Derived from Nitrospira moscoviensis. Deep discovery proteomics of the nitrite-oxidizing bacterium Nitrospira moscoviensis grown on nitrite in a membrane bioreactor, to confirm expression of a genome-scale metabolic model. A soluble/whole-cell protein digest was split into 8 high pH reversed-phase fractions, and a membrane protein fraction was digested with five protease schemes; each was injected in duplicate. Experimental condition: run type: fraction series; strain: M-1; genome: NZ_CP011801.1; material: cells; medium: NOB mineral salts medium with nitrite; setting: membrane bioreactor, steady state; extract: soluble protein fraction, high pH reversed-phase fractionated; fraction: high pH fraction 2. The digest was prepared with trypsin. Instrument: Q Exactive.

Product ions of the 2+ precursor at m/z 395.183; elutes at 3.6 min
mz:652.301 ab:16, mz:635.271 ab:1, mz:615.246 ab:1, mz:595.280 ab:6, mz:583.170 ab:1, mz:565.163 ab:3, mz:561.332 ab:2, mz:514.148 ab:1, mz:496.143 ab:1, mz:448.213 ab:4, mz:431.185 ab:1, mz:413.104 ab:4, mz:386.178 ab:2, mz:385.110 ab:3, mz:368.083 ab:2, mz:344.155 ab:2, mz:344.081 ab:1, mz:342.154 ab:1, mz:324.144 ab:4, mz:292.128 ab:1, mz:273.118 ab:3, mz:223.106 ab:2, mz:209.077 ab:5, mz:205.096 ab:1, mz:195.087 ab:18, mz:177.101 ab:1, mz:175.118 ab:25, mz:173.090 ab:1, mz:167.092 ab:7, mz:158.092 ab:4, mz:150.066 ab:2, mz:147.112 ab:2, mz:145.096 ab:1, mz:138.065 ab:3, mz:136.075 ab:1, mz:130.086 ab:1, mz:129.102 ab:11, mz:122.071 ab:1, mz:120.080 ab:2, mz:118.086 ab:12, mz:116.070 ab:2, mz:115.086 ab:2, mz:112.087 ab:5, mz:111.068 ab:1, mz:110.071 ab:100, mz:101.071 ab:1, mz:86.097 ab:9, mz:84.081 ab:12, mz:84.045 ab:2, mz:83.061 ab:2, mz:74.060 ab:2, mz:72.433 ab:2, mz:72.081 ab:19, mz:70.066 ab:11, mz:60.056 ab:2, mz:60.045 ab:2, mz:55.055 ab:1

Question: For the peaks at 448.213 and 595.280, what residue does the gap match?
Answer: With a residue mass of 147.068, phenylalanine (F) matches the gap of 147.067.

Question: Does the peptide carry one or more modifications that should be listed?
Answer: Negative.

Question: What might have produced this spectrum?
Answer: HGFSADR
ID confidence: 98%
Alternative assignments: none in contention

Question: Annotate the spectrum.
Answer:
60.045	imm(S)
110.071	imm(H)
112.087	imm(R-NH3)
120.080	imm(F)
158.092	y1-NH3
167.092	a2
175.118	y1
177.101	int(GF-CO)
195.087	b2
205.096	int(GF)
273.118	y2-NH3
292.128	int(GFS)
324.144	b3-H2O
342.154	b3
344.155	y3-NH3
386.178	precursor-H2O 2+
431.185	y4-NH3
448.213	y4
595.280	y5
615.246	b6
635.271	y6-NH3
652.301	y6